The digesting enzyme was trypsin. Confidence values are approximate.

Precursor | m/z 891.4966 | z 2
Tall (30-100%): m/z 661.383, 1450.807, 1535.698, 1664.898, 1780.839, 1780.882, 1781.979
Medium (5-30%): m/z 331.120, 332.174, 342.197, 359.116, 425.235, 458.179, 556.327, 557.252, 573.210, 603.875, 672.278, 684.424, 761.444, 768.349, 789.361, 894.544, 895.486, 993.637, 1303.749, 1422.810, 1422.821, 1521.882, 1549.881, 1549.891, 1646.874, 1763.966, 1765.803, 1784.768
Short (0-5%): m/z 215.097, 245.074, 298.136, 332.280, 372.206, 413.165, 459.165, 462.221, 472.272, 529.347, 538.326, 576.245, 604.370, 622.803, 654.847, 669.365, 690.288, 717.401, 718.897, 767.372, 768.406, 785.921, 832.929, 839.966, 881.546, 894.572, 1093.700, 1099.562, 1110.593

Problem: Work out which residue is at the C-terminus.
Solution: Valine, written V.

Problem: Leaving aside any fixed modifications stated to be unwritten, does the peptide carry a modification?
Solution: The answer is no.

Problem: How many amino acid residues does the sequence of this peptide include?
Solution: 16 residues long.

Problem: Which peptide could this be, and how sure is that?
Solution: LVETLKPLVVNDEVDV
Probability correct: 99%

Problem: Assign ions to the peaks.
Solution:
215.097 → y(2)-H2O
245.074 → int DE
332.174 → y(3)
342.197 → b(3)
359.116 → int NDE
425.235 → b(4)-H2O
472.272 → int ETLK
538.326 → b(5)-H2O
556.327 → b(5)
576.245 → y(5)
603.875 → b(11)++
661.383 → b(12)++
672.278 → y(6)-H2O
684.424 → b(6)
690.288 → y(6)
717.401 → b(13)-NH3++
789.361 → y(7)
894.572 → b(8)
993.637 → b(9)
1303.749 → b(12)-H2O
1422.810 → y(13)-H2O
1450.807 → b(13)
1521.882 → a(14)
1549.881 → b(14)
1646.874 → b(15)-H2O
1664.898 → b(15)
1781.979 → prec

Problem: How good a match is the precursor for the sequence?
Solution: The theoretical value, m/z 891.4984, yields a relative error of -2.0 ppm.

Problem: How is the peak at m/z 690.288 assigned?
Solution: For m/z 690.288, the assignment is y(6): the last 6 residues (NDEVDV), charge 1+.